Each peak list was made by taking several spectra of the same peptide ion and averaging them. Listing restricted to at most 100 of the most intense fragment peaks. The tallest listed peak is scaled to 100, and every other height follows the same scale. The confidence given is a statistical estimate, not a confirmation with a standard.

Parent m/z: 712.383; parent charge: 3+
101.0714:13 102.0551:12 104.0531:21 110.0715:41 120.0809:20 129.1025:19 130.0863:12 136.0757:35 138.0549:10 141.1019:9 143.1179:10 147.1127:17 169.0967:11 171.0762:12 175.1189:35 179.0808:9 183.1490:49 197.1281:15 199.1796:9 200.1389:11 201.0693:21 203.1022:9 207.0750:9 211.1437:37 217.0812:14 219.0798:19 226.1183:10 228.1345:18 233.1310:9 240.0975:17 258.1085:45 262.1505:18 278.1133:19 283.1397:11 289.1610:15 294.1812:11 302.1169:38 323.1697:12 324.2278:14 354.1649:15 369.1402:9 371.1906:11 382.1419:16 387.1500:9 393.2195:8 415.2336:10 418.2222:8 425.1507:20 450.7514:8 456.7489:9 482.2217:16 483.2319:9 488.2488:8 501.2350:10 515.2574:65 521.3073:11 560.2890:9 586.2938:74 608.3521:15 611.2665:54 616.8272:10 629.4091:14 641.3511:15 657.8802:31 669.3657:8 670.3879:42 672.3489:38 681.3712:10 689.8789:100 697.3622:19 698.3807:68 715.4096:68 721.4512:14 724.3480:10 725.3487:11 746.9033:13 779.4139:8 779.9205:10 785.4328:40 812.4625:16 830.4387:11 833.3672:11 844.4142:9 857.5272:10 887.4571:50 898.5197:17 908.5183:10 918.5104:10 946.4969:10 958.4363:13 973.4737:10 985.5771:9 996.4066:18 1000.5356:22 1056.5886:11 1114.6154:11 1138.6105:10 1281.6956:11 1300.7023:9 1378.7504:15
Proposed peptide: MSTPIINPPQSAILGM(+15.99)HAIK (very high, 99%)
Mods: oxidation on M16; Chemical formula: C94H159N25O27S2; Theoretical neutral mass: 2134.1279 Da; Organism: Escherichia coli
Peak labels: 101.0714 [imm(Q)]; 104.0531 [imm(M)]; 110.0715 [imm(H)]; 129.1025 [y1-H2O]; 130.0863 [y1-NH3]; 147.1127 [y1]; 201.0693 [b2-H2O]; 219.0798 [b2]; 302.1169 [b3-H2O]; 323.1697 [int(PPQ)]; 324.2278 [int(PII)]; 393.2195 [y7++]; 608.3521 [y6-CH4SO]; 641.3511 [y12++]; 657.8802 [y13-CH4SO++]; 672.3489 [y6]; 681.3712 [y13-NH3++]; 689.8789 [y13++]; 746.9033 [y14++]; 785.4328 [y7]; 898.5197 [y8]; 908.5183 [y17++]; 1056.5886 [y10]; 1281.6956 [y12]; 1378.7504 [y13]

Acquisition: The sample comes from Escherichia coli. The fragments were produced by HCD.